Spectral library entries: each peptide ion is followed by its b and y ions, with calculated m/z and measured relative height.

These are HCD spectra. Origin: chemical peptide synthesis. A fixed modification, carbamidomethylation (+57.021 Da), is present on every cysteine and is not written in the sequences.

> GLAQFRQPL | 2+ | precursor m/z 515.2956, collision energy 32
132.102 / 0.03 "y1+"
171.113 / 0.58 "b2+"
229.155 / 0.60 "y2+"
242.150 / 0.16 "b3+"
357.213 / 0.02 "y3+"
370.208 / 0.04 "b4+"
394.724 / 0.03 "y6++"
401.222 / 0.01 "b7++"
430.243 / 0.02 "y7++"
449.748 / 0.02 "b8++"
513.314 / 0.30 "y4+"
660.383 / 1.00 "y5+"
673.378 / 0.23 "b6+"
788.441 / 0.61 "y6+"
801.437 / 0.32 "b7+"
859.478 / 0.91 "y7+"

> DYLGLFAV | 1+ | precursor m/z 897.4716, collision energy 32
189.123 / 0.10 "y2+"
279.098 / 0.56 "b2+"
336.192 / 0.09 "y3+"
392.182 / 0.41 "b3+"
449.203 / 1.00 "b4+"
562.287 / 0.32 "b5+"
709.356 / 0.09 "b6+"
780.393 / 0.04 "b7+"

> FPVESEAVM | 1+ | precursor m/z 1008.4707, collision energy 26
245.128 / 0.12 "b2+"
249.127 / 0.01 "y2+"
320.164 / 0.01 "y3+"
344.197 / 0.11 "b3+"
473.239 / 0.41 "b4+"
536.238 / 0.02 "y5+"
560.271 / 0.18 "b5+"
665.281 / 0.04 "y6+"
689.314 / 0.45 "b6+"
760.351 / 0.94 "b7+"
859.420 / 1.00 "b8+"
861.402 / 0.06 "y8+"

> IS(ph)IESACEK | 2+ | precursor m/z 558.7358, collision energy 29
147.113 / 0.16 "y1+"
276.155 / 0.08 "y2+"
281.090 / 0.19 "b2+"
436.186 / 0.27 "y3+"
507.223 / 0.21 "y4+"
523.216 / 0.04 "b4+"
594.255 / 0.84 "y5+"
723.298 / 1.00 "y6+"
836.382 / 0.40 "y7+"
1003.380 / 0.28 "y8+"

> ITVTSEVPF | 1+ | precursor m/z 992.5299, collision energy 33
215.139 / 0.33 "b2+"
263.139 / 1.00 "y2+"
314.207 / 0.13 "b3+"
362.207 / 0.15 "y3+"
415.255 / 0.49 "b4+"
502.287 / 0.11 "b5+"
631.330 / 0.54 "b6+"
730.398 / 0.18 "b7+"

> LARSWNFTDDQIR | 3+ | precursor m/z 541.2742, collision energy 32
175.119 / 0.13 "y1+"
185.128 / 0.03 "b2+"
288.203 / 0.07 "y2+"
307.674 / 0.01 "b5++"
341.230 / 0.05 "b3+"
364.696 / 0.08 "b6++"
374.185 / 0.03 "y6++"
416.262 / 0.25 "y3+"
428.262 / 0.03 "b4+"
438.230 / 0.06 "b7++"
447.719 / 0.02 "y7++"
488.754 / 0.02 "b8++"
531.289 / 0.42 "y4+"
614.341 / 0.13 "b5+"
646.315 / 1.00 "y5+"
719.347 / 0.06 "y11++"
728.384 / 0.72 "b6+"
747.363 / 0.87 "y6+"
754.866 / 0.11 "y12++"
875.452 / 0.14 "b7+"
894.432 / 0.18 "y7+"
976.500 / 0.01 "b8+"
1008.474 / 0.02 "y8+"

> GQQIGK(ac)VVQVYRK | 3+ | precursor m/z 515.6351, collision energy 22
186.087 / 0.19 "b2+"
314.146 / 0.07 "b3+"
427.230 / 0.03 "b4+"
446.274 / 0.02 "y7++"
531.327 / 0.01 "y8++"
559.838 / 0.32 "y9++"
616.380 / 0.34 "y10++"
680.409 / 1.00 "y11++"
693.404 / 0.02 "y5+"
792.473 / 0.01 "y6+"